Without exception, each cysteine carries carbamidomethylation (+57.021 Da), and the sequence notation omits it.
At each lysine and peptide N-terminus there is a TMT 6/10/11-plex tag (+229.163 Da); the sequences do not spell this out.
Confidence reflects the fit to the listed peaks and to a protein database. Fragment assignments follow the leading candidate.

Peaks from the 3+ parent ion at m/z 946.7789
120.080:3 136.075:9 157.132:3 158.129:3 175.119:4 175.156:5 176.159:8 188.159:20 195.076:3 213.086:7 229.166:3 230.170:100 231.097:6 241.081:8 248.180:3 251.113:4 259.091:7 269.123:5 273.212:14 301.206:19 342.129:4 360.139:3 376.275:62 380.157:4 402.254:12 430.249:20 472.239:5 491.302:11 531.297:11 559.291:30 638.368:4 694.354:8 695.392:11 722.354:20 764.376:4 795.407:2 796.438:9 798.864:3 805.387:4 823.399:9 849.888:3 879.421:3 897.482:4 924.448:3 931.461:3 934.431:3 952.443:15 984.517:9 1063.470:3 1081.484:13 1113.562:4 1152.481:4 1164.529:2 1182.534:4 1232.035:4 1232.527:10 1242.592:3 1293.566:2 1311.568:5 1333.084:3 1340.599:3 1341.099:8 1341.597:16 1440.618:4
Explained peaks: 376.275: y(1) +K | 491.302: y(2) +D | 638.368: y(3) +F | 695.392: y(4) +G | 796.438: y(5) +T | 897.482: y(6) +T | 984.517: y(7) +S | 1113.562: y(8) +E | 1242.592: y(9) +E | 764.376: y(11)^2 +ER | 879.421: y(13)^2 +TE | 301.206: b(1) +A | 430.249: b(2) +E | 559.291: b(3) +E | 722.354: b(4) +Y | 823.399: b(5) +T | 952.443: b(6) +E | 1081.484: b(7) +E | 1182.534: b(8) +T | 1311.568: b(9) +E | 1440.618: b(10) +E | 798.864: b(11)^2 +R | 1232.035: b(19)^2 | 805.387: b(5)-H2O | 934.431: b(6)-H2O | 1063.470: b(7)-H2O | 1164.529: b(8)-H2O | 1293.566: b(9)-H2O | 273.212: a(1) | 402.254: a(2) | 531.297: a(3) | 795.407: a(5) | 924.448: a(6) | 213.086: int. TE-H2O | 231.097: int. TE | 241.081: int. EE-H2O | 259.091: int. EE | 342.129: int. TEE-H2O | 360.139: int. TEE | 120.080: imm. F | 136.075: imm. Y | 230.170: intact tag | 1232.527: b(19)^2 M+1
Best candidate: AEEYTEETEEREESTTGFDK
Confidence in the match: 0.99
PTMs: only the fixed ones
Elemental formula: C114[13C]8H186N26[15N]2O49
Theoretical neutral mass: 2837.3133 Da
Precursor mass error: +0.6 ppm
Bonds covered: 19 of 19
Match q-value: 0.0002
Source protein: Thyroid hormone receptor-associated protein 3 (THRAP3, Q9Y2W1)
Protein positions: 792-811
Organism: Homo sapiens

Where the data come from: Sample source (organism): Homo sapiens. Conditions of this sample: strain: KKU-213; material: biliary tract cancer cells; extract: whole proteome. Digestion of the proteins employed trypsin. Source instrument: Q Exactive.